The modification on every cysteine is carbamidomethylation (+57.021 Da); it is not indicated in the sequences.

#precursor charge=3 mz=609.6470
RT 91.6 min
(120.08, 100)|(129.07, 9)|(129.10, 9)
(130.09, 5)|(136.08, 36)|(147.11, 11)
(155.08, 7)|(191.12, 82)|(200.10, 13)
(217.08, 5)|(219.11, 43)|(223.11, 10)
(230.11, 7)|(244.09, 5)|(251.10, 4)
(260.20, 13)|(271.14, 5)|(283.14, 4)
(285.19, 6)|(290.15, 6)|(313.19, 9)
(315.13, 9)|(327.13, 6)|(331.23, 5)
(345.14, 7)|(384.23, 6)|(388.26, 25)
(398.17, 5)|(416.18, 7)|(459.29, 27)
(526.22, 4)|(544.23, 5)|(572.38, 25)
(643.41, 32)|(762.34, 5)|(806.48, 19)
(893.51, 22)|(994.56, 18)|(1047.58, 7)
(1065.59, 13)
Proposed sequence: AFAGADTQATSYALAGALK
Posterior probability: 0.99
Precursor error: -1.0 ppm; Intensity explained: 93%; Bond coverage: 13 of 18; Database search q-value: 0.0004; Measured neutral mass: 1825.919 Da; Order not fixed by the main ion series: A1-F2, G4-Q8
Annotation: 120.08: immonium F | 129.07: internal-AG | 129.10: y1-H2O | 130.09: y1-NH3 | 136.08: immonium Y | 147.11: y1 | 191.12: a2 | 200.10: internal-QA | 217.08: internal-DT | 219.11: b2 | 223.11: internal-SY-CO | 230.11: internal-TQ | 244.09: internal-GAD | 251.10: internal-SY | 260.20: y2 | 290.15: b3 | 313.19: internal-ALAG | 315.13: internal-AGAD | 327.13: internal-DTQ-H2O | 331.23: y3 | 345.14: internal-DTQ | 388.26: y4 | 416.18: internal-ADTQ | 459.29: y5 | 572.38: y6 | 643.41: y7 | 762.34: b8 | 806.48: y8 | 893.51: y9 | 994.56: y10 | 1047.58: y11-H2O | 1065.59: y11

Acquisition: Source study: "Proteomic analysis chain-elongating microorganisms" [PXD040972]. The proteins were cleaved with trypsin. Spectra from Q Exactive, fragmentation method HCD.